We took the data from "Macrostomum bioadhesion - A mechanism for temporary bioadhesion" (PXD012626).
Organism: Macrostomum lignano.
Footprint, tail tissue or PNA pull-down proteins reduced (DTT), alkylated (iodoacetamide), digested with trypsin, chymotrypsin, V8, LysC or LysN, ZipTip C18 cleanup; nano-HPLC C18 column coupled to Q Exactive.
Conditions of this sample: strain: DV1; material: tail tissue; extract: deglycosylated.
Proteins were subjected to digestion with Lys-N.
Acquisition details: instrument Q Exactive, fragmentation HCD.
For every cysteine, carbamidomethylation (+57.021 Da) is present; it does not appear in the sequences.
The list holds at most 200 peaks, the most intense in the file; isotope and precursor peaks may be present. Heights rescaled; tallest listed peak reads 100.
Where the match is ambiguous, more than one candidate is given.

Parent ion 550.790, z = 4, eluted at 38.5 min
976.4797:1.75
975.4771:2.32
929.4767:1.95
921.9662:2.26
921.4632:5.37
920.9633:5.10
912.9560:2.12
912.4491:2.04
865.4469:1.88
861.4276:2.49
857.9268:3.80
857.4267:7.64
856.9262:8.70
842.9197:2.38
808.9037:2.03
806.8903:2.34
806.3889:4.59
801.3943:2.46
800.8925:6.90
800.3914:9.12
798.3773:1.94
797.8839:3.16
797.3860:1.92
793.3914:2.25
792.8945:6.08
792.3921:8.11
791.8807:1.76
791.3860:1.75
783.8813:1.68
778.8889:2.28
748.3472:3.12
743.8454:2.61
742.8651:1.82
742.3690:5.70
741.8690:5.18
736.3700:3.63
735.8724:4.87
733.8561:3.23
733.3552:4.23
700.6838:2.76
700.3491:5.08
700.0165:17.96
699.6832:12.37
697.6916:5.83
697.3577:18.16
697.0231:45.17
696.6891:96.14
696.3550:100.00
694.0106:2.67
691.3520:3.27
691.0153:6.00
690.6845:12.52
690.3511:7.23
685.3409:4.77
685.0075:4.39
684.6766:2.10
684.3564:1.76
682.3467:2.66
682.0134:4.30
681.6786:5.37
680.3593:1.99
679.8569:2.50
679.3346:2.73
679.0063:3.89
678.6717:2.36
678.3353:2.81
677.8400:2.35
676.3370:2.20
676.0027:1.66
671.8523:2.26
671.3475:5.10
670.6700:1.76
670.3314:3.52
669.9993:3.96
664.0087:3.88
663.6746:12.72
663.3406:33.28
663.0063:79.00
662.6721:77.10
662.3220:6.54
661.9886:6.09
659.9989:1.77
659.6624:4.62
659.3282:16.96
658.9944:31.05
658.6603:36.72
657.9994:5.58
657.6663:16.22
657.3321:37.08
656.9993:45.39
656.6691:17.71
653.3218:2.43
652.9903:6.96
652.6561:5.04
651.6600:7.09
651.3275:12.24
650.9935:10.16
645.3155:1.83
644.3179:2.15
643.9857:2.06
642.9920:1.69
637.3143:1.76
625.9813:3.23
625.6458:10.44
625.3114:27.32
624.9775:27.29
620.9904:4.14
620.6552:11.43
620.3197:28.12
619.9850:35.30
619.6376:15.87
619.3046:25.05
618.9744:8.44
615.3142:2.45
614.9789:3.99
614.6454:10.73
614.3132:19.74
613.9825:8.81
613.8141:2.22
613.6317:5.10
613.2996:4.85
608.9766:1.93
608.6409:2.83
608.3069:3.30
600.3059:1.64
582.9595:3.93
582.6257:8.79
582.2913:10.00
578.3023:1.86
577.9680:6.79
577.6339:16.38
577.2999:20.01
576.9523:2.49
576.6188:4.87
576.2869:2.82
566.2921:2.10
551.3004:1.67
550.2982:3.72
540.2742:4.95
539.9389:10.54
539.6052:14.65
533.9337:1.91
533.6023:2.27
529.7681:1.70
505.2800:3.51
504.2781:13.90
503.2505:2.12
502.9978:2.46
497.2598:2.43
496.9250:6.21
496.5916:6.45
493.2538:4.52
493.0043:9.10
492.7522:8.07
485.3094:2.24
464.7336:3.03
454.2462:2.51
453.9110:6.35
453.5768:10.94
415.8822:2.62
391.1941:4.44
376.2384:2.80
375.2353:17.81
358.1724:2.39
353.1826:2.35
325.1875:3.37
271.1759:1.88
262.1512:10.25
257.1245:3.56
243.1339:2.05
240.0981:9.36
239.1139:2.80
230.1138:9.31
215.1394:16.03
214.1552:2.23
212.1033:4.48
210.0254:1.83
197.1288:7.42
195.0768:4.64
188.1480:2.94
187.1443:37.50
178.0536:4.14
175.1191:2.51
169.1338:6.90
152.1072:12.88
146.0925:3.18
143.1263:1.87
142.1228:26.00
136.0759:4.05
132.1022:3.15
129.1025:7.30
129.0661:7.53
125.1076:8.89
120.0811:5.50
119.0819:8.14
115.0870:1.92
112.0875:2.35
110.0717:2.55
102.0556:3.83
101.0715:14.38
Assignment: LTQQLEEARRNLEDESRL, 99%
Modifications: none | Calculated mass: 2199.1244 Da | Cleavages seen: 15 of 17 | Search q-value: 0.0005 | Specificity: one end was not made by the enzyme | Stretches of unproven order: A8-R9, S16-R17
Assignments: 101.0715: imm. Q, 102.0556: imm. E, 112.0875: imm. R-NH3, 132.1022: y(1)+, 187.1443: a(2)+, 188.1480: a(2)+ isotope, 197.1288: b(2)-H2O+, 212.1033: internal TQ-H2O, 215.1394: b(2)+, 230.1138: internal TQ, 243.1339: internal LE, 257.1245: internal QQ, 271.1759: y(2)-NH3+, 325.1875: b(3)-H2O+, 358.1724: internal TQQ, 375.2353: y(3)+, 376.2384: y(3)+ isotope, 453.5768: y(11)+++, 453.9110: y(11)+++ isotope, 454.2462: y(11)+++ 2nd isotope, 496.5916: y(12)+++, 496.9250: y(12)+++ isotope, 497.2598: y(16)++++, 504.2781: y(4)+, 505.2800: y(4)+ isotope, 539.6052: y(13)+++, 539.9389: y(13)+++ isotope, 540.2742: y(13)+++ 2nd isotope, 566.2921: y(9)++, 577.2999: y(14)+++, 577.6339: y(14)+++ isotope, 577.9680: y(14)+++ 2nd isotope, 578.3023: y(14)+++ 3rd isotope, 619.3046: y(5)+, 619.9850: y(15)+++, 620.3197: y(15)+++ isotope, 620.6552: y(15)+++ 2nd isotope, 620.9904: y(15)+++ 3rd isotope, 662.6721: y(16)+++, 663.0063: y(16)+++ isotope, 663.3406: y(16)+++ 2nd isotope, 663.6746: y(16)+++ 3rd isotope, 671.3475: y(11)-NH3++, 671.8523: y(11)-NH3++ isotope, 679.8569: y(11)++, 680.3593: y(11)++ isotope, 690.3511: b(17)+++, 690.6845: b(17)+++ isotope, 691.0153: b(17)+++ 2nd isotope, 691.3520: b(17)+++ 3rd isotope, 696.3550: y(17)+++, 696.6891: y(17)+++ isotope, 697.0231: y(17)+++ 2nd isotope, 697.3577: y(17)+++ 3rd isotope, 735.8724: y(12)-NH3++, 736.3700: y(12)-NH3++ isotope, 748.3472: y(6)+, 800.3914: y(13)-NH3++, 800.8925: y(13)-NH3++ isotope, 801.3943: y(13)-NH3++ 2nd isotope, 808.9037: y(13)++, 856.9262: y(14)-NH3++, 857.4267: y(14)-NH3++ isotope, 857.9268: y(14)-NH3++ 2nd isotope, 861.4276: y(7)+, 865.4469: y(14)++, 920.9633: y(15)-NH3++, 921.4632: y(15)-NH3++ isotope, 921.9662: y(15)-NH3++ 2nd isotope, 929.4767: y(15)++, 975.4771: y(8)+, 976.4797: y(8)+ isotope